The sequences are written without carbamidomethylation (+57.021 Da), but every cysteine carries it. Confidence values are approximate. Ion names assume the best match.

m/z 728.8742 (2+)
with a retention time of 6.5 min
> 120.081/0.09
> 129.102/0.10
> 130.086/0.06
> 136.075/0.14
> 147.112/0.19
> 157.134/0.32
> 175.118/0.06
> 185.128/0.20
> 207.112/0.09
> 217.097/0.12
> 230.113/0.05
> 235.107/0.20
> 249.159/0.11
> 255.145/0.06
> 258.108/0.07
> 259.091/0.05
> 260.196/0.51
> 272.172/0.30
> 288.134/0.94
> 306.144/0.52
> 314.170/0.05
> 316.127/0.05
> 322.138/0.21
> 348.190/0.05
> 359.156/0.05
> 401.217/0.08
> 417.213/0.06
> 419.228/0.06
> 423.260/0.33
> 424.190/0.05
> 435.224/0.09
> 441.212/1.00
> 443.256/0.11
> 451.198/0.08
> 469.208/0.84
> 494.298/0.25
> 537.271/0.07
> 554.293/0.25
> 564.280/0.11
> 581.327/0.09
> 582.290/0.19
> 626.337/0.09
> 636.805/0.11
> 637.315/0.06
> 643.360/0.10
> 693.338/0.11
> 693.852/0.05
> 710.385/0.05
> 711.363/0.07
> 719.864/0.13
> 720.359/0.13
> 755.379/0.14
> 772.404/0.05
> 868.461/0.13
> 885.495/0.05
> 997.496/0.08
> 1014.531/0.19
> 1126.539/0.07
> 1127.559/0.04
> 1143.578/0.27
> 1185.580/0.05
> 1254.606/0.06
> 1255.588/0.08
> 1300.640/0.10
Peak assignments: [(157.13, "a2"), (175.12, "y1"), (185.13, "b2"), (255.15, "y2-NH3"), (272.17, "y2"), (314.17, "b3"), (443.26, "y7++"), (626.34, "y5-NH3"), (636.81, "y10++"), (643.36, "y5"), (719.86, "precursor-H2O++"), (720.36, "precursor-NH3++"), (755.38, "y6-NH3"), (772.40, "y6"), (868.46, "y7-NH3"), (885.50, "y7"), (997.50, "y8-NH3"), (1014.53, "y8"), (1126.54, "y9-NH3"), (1143.58, "y9"), (1185.58, "b10"), (1254.61, "y10-H2O"), (1255.59, "y10-NH3")]
Peptide call: ALEEELEQSRPR (99%)
Formula: C60H101N19O23
Calculated mass: 1455.7318 Da
Bond coverage: 8 of 11
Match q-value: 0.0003
Residues whose order the peaks leave open: A1-L2, Q8-R10

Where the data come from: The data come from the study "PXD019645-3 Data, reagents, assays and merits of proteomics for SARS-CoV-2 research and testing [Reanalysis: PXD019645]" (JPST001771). The sample: material: cells. The digesting enzyme was trypsin. Data acquired on Orbitrap Fusion Lumos.